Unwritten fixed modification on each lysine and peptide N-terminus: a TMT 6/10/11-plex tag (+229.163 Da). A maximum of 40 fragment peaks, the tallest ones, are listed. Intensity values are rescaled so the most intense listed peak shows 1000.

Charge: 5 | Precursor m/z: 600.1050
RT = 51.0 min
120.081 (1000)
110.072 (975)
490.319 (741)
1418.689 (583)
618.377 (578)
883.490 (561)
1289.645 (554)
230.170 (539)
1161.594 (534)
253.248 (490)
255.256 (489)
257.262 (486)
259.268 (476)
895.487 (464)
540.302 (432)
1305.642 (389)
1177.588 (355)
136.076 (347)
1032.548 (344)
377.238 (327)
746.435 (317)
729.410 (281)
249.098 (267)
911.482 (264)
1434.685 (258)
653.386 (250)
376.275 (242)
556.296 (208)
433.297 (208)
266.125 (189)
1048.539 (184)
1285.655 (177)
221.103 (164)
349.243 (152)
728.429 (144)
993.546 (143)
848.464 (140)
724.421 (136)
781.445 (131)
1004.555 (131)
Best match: FYLAGNH[Oxidation]EQEFLQYQHQQGGK (confidence 0.65)
Matched peaks: imm. F at 120.081; imm. H at 110.072; y3 at 490.319; y4 at 618.377; y6 at 883.490; cleaved tag at 230.170; b6 at 895.487; b2 at 540.302; b9 at 1305.642; b8 at 1177.588; imm. Y at 136.076; b1 at 377.238; y5 at 746.435; y5-17 at 729.410; b10 at 1434.685; b3 at 653.386; y1 at 376.275; y2 at 433.297; int QH at 266.125; b7 at 1048.539; y9-17 at 1285.655; a1 at 349.243; b4 at 724.421; b5 at 781.445

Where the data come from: Derived from Lathyrus oleraceus subsp. oleraceus. Sample details: material: seed protein isolate. Proteolysis was carried out with trypsin. The measurements were made on Q Exactive.